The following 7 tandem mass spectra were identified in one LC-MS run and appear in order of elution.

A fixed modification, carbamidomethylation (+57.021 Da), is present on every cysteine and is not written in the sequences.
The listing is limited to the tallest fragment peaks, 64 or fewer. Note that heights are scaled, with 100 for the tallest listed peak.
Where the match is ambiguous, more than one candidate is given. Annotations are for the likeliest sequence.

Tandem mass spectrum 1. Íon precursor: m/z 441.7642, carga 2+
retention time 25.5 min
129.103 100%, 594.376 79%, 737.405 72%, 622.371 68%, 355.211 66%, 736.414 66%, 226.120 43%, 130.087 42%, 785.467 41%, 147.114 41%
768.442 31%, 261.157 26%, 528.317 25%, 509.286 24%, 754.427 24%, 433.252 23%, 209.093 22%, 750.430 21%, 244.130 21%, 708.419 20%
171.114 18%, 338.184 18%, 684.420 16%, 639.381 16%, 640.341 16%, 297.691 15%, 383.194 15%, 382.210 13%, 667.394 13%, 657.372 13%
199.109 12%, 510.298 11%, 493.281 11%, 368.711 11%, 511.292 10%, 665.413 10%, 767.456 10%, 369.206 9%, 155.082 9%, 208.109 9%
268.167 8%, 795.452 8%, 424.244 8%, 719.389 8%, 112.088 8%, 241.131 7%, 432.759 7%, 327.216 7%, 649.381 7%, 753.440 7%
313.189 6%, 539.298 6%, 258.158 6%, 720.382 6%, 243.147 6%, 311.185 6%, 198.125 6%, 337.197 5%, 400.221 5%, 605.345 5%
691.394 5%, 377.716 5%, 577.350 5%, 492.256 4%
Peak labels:
y1-H2O	129.10
a6	594.38
b6	622.37
b3	355.21
b7	736.41
y1-NH3	130.09
y7	785.47
y1	147.11
y7-NH3	768.44
y2	261.16
y5	528.32
b5	509.29
parent-NH3++	433.25
y2-NH3	244.13
a7	708.42
a2	171.11
b3-NH3	338.18
y6	684.42
int(PGLN)	382.21
y6-NH3	667.39
b2	199.11
b7++	368.71
y5-NH3	511.29
y7-H2O	767.46
int(PG)	155.08
int(PGL)	268.17
b7-NH3	719.39
R-NH3 immonium	112.09
parent-H2O++	432.76
a3	327.22
int(TR)	258.16
y2-H2O	243.15
int(RPG)	311.19
b3-H2O	337.20
b6-NH3	605.35
b5-NH3	492.26
Candidate: PTRPGLNK
Est. probability: 99%
Calculated mass: 881.5083 Da | From protein: Histone deacetylase complex subunit SAP30 (SAP30, O75446)

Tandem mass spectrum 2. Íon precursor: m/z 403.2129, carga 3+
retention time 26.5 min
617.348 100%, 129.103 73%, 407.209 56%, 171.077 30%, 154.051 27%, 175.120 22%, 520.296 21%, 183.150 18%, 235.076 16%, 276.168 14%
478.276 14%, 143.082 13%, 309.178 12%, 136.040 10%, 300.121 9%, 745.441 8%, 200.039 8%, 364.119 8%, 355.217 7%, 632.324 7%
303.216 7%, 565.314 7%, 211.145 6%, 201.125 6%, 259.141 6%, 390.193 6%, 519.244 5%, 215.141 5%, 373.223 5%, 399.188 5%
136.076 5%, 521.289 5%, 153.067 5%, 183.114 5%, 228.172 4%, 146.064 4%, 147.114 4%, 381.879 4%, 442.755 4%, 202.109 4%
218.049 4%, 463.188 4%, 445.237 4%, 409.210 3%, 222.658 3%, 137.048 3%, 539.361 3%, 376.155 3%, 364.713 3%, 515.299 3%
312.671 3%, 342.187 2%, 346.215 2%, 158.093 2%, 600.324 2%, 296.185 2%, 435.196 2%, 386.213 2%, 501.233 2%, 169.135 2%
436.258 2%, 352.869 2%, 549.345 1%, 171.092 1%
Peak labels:
y5	617.35
y3	407.21
b2-CH4SO	171.08
y1	175.12
y4	520.30
int(PI-CO)	183.15
b2	235.08
y2	276.17
y8-H2O++	478.28
y5++	309.18
b3-CH4SO	300.12
y6	745.44
b3	364.12
int(PI)	211.15
y2-NH3	259.14
y6++	373.22
b4-CH4SO	399.19
int(VK)	228.17
parent-CH4SO+++	381.88
b4	463.19
int(M[Oxidation]EV)	376.16
y6-NH3++	364.71
int(PIM)	342.19
y1-NH3	158.09
y5-NH3	600.32
a4	435.20
Candidate: SM[Oxidation]EVKPIMTR
Est. probability: 99%
Calculated mass: 1206.6101 Da | From protein: Sin3 histone deacetylase corepressor complex component SDS3 (SUDS3, Q9H7L9)

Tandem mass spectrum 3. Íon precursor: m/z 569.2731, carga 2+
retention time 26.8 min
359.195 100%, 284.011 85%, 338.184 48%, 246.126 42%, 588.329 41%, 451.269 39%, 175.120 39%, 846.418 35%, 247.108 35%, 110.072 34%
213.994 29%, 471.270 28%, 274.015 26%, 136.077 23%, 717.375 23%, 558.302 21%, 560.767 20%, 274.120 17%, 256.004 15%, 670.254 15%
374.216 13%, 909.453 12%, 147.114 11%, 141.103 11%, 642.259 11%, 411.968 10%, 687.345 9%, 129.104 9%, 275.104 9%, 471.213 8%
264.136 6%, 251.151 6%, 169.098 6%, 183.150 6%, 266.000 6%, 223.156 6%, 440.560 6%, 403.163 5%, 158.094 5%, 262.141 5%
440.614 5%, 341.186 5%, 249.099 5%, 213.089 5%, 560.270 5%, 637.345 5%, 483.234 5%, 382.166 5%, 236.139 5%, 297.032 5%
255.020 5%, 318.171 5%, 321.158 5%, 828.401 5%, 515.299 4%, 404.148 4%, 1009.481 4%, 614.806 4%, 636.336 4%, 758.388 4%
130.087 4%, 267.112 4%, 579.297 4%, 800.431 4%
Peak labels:
y5++	359.20
y2	338.18
y4	588.33
y3	451.27
y1	175.12
y6	846.42
H immonium	110.07
Y immonium	136.08
y5	717.38
parent-NH3++	560.77
b2-H2O	274.12
b5-NH3	670.25
b2-NH3	275.10
a2	264.14
int(HI)	251.15
int(HI-CO)	223.16
b3-H2O	403.16
y1-NH3	158.09
int(EH-H2O)	249.10
parent-H2O++	560.27
y2-NH3	321.16
y6-H2O	828.40
b3-NH3	404.15
y7	1009.48
int(EH)	267.11
Candidate: QYEEHIYR
Est. probability: 99%
Calculated mass: 1136.5251 Da | From protein: Paired amphipathic helix protein Sin3a (SIN3A, Q96ST3)

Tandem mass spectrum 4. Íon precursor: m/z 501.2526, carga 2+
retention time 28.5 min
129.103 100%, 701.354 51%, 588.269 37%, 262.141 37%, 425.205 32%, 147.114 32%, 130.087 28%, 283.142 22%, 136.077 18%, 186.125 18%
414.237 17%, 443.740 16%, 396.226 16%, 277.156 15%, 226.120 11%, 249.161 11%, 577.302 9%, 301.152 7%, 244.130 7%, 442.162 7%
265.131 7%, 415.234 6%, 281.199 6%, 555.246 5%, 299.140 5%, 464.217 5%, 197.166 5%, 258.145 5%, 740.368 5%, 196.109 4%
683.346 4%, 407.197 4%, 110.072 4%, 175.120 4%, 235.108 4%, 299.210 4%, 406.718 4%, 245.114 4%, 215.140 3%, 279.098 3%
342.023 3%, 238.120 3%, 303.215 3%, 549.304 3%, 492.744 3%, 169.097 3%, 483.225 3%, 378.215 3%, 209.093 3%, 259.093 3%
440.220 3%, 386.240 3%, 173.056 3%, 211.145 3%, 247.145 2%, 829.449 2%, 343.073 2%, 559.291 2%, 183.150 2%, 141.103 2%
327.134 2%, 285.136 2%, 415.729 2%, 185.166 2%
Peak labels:
y1-H2O	129.10
y5	701.35
y4	588.27
y2	262.14
y3	425.21
y1	147.11
y1-NH3	130.09
b3-H2O	283.14
Y immonium	136.08
int(GK)	186.13
b4	414.24
y7++	443.74
b4-H2O	396.23
int(LY)	277.16
int(LY-CO)	249.16
b5	577.30
b3	301.15
y2-H2O	244.13
int(YYD)	442.16
int(LYYD)	555.25
int(YY-CO)	299.14
b6	740.37
y5-H2O	683.35
y3-H2O	407.20
int(GKL)	299.21
y6-NH3++	406.72
y2-NH3	245.11
int(YD)	279.10
a5	549.30
parent-NH3++	492.74
int(LYY)	440.22
a4	386.24
b2	173.06
y6	829.45
b5-H2O	559.29
int(YY)	327.13
Candidate: DGKLYYDK
Est. probability: 99%
Calculated mass: 1000.4866 Da | From protein: Sin3 histone deacetylase corepressor complex component SDS3 (SUDS3, Q9H7L9)

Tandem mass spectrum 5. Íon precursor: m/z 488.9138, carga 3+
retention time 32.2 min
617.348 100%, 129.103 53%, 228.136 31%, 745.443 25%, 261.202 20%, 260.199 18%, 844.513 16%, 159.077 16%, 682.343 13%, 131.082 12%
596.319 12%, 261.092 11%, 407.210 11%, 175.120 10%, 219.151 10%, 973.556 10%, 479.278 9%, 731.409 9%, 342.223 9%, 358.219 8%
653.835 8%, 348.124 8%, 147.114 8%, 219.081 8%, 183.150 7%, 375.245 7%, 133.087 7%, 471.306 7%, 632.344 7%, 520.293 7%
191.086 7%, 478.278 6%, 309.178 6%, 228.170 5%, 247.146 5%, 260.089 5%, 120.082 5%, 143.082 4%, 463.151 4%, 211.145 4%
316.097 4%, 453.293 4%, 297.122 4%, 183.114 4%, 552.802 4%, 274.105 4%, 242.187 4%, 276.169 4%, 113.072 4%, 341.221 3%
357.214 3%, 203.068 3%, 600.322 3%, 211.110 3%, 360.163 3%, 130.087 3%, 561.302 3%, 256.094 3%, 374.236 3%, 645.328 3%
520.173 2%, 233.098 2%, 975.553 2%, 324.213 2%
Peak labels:
y5	617.35
y6	745.44
y7	844.51
b2	159.08
y12++	682.34
a2	131.08
y10++	596.32
int(ME)	261.09
y3	407.21
y1	175.12
y8	973.56
y11++	653.84
int(SME)	348.12
int(SM)	219.08
int(PI-CO)	183.15
y4	520.29
int(SM-CO)	191.09
y8-H2O++	478.28
y5++	309.18
int(GDS)	260.09
int(DSME)	463.15
int(PI)	211.15
y9++	552.80
b3	274.11
y2	276.17
int(EVK)	357.21
int(DS)	203.07
y5-NH3	600.32
int(MEV)	360.16
b3-H2O	256.09
int(MT)	233.10
Candidate: TGDSMEVKPIMTR
Est. probability: 99%
Calculated mass: 1463.7112 Da | From protein: Sin3 histone deacetylase corepressor complex component SDS3 (SUDS3, Q9H7L9)

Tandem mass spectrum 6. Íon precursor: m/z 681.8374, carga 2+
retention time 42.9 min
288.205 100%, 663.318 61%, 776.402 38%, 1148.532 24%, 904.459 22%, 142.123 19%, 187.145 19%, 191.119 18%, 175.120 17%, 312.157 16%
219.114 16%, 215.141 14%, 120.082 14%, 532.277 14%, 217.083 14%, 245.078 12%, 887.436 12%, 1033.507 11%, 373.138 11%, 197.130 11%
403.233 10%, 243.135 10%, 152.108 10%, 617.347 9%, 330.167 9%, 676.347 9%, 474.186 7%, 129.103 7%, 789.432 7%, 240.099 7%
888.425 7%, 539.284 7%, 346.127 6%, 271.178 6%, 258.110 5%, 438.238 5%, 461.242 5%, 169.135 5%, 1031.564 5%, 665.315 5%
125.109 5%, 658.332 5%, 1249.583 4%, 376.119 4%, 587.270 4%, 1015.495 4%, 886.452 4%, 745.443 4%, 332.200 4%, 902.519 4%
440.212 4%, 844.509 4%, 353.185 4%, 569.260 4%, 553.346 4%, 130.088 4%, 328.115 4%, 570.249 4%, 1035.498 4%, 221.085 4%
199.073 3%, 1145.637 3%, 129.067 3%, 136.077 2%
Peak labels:
y2	288.21
y5	663.32
y6	776.40
y9	1148.53
y7	904.46
a2	187.15
y1	175.12
b3-H2O	312.16
b2	215.14
y4	532.28
int(TD)	217.08
int(DE)	245.08
y7-NH3	887.44
y8	1033.51
int(DEQ)	373.14
b2-H2O	197.13
y3	403.23
b3	330.17
int(TDEQ)	474.19
int(EQ-H2O)	240.10
int(TDE)	346.13
y2-NH3	271.18
int(EQ)	258.11
y10	1249.58
int(MED)	376.12
b5	587.27
y8-H2O	1015.50
y7-H2O	886.45
b5-H2O	569.26
int(TDE-H2O)	328.12
b5-NH3	570.25
int(TD-H2O)	199.07
Candidate: LTDEQIMEDLR
Est. probability: 99%
Calculated mass: 1361.6497 Da | From protein: Sin3 histone deacetylase corepressor complex component SDS3 (SUDS3, Q9H7L9)
Likely also present: AFLEILHTYQK [z=2] - b2 219.11, b3 332.20, y3 438.24, b4 461.24, y4 539.28, y5 676.35, y6 789.43, y7 902.52, y8 1031.56

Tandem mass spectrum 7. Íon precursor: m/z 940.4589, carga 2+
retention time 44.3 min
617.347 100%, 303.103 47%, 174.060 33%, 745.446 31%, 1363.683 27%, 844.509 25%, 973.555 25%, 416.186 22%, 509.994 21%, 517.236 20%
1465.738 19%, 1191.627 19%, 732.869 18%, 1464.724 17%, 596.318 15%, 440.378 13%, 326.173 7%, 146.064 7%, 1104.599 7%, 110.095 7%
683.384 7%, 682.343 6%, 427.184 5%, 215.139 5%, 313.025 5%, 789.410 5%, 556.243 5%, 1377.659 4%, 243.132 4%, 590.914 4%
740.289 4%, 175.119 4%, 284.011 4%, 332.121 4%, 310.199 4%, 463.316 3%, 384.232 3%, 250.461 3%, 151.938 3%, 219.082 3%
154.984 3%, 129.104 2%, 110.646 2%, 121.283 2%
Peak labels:
y5	617.35
b2	303.10
b1	174.06
y6	745.45
y12	1363.68
y7	844.51
y8	973.56
b3	416.19
b4	517.24
y13 13C	1465.74
y10	1191.63
y13++	732.87
y13	1464.72
y10++	596.32
a1	146.06
y9	1104.60
y12++	682.34
int(LT)	215.14
y14++	789.41
b5-H2O	556.24
y1	175.12
int(SM)	219.08
Candidate: [Acetyl]-MELTGDSMEVKPIMTR
Est. probability: 99%
Calculated mass: 1878.8889 Da | From protein: Sin3 histone deacetylase corepressor complex component SDS3 (SUDS3, Q9H7L9)

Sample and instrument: Biological source: Homo sapiens. Dissociation method: HCD.